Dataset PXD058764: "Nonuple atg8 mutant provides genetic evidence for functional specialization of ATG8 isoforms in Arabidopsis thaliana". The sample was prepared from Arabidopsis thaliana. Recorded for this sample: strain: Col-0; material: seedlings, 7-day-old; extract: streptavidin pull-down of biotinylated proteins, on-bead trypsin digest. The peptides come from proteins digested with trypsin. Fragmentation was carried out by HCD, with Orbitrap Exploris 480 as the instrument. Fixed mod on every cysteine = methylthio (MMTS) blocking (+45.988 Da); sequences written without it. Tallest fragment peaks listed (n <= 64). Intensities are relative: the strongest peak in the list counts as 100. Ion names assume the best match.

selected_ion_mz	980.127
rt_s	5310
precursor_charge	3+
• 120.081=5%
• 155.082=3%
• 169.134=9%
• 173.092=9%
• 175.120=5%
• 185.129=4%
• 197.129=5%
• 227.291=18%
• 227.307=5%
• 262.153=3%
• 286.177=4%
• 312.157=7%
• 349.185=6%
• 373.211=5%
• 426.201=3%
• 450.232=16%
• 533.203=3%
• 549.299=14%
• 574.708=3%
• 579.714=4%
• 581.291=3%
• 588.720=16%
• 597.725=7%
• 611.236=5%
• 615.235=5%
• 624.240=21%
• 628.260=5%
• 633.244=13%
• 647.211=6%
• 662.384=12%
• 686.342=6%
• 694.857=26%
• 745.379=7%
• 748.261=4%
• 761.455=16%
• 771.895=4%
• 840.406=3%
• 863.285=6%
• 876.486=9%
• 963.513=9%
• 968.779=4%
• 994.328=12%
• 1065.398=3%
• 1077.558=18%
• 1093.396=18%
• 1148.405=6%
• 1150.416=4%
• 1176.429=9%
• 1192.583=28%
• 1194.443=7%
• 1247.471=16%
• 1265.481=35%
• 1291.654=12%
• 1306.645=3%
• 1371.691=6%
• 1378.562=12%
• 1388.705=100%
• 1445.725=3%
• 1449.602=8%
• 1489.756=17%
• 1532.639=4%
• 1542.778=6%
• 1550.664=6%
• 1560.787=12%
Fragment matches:
* 175.120 = y1
* 262.153 = y2
* 349.185 = y3
* 450.232 = y4
* 549.299 = y5
* 662.384 = y6
* 761.455 = y7
* 876.486 = y8
* 963.513 = y9
* 1077.558 = y10
* 1192.583 = y11
* 1291.654 = y12
* 1388.705 = y13
* 694.857 = y13²⁺
* 1489.756 = y14
* 745.379 = y14²⁺
* 1560.787 = y15
* 647.211 = b6
* 748.261 = b7
* 863.285 = b8
* 994.328 = b9
* 1093.396 = b10
* 1194.443 = b11
* 597.725 = b11²⁺
* 1265.481 = b12
* 633.244 = b12²⁺
* 1378.562 = b13
* 1449.602 = b14
* 1550.664 = b15
* 1371.691 = y13-NH3
* 686.342 = y13-NH3²⁺
* 1542.778 = y15-H2O
* 771.895 = y15-H2O²⁺
* 1176.429 = b11-H2O
* 588.720 = b11-H2O²⁺
* 1247.471 = b12-H2O
* 624.240 = b12-H2O²⁺
* 1532.639 = b15-H2O
* 1065.398 = a10
* 155.082 = TA-H2O internal
* 169.134 = PV-CO internal
* 173.092 = TA internal
* 185.129 = AI internal
* 197.129 = PV internal
* 286.177 = TAI internal
* 312.157 = PVD internal
* 426.201 = PVDN internal
* 628.260 = PVDNSD internal
Proposed peptide: GTMCAHTDMVTAIATPVDNSDVIVTSSR (highly likely)
Modified residues: only the fixed ones | Elemental formula: C119H200N34O44S4 | Monoisotopic mass: 2937.3340 Da | Taxon: Arabidopsis thaliana | Precursor neutral mass: 2937.359 Da